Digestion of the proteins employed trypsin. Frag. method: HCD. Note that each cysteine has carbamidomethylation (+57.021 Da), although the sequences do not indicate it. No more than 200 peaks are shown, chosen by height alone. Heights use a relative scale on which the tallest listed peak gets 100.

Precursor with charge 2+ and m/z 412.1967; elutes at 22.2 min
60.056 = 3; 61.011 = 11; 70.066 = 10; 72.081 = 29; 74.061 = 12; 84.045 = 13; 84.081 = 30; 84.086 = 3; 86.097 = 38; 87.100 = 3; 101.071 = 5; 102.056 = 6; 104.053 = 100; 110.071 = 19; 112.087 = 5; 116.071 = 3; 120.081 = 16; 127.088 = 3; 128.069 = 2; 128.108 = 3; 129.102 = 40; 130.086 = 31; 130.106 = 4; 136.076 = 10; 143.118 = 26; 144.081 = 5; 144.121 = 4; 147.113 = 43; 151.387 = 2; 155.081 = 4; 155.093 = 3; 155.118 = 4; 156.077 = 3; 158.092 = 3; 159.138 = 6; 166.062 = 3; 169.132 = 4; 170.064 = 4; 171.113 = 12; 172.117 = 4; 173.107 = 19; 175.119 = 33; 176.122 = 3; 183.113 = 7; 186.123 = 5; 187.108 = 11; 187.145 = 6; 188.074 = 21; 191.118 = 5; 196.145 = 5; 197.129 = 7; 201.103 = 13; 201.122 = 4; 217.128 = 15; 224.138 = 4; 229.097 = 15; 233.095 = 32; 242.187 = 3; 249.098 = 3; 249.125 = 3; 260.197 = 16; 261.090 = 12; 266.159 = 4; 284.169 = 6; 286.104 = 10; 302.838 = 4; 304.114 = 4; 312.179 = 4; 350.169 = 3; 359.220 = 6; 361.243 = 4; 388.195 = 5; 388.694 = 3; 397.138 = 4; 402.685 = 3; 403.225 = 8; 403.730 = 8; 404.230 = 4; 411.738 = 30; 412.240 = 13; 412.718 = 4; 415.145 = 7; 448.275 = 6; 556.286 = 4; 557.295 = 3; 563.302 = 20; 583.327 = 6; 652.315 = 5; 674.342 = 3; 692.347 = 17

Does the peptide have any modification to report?
No, none.

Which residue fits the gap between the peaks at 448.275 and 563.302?
Delta = 115.027; match: aspartate (D) (residue mass 115.027).

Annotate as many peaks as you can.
[(147.113, "y1"), (260.197, "y2"), (361.243, "y3"), (448.275, "y4"), (563.302, "y5"), (692.347, "y6"), (261.090, "b2"), (129.102, "y1-18"), (130.086, "y1-17"), (242.187, "y2-18"), (233.095, "a2"), (286.104, "DST-18 internal"), (304.114, "DST internal"), (74.061, "immonium T"), (84.045, "immonium E-18"), (84.081, "immonium K-17"), (86.097, "immonium L/I"), (102.056, "immonium E"), (104.053, "immonium M"), (87.100, "immonium L/I M+1"), (130.106, "y1-18 M+1")]

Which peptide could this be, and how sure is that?
MEDSTLK, probability 99%

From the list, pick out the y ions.
y1, y2, y3, y4, y5 and y6.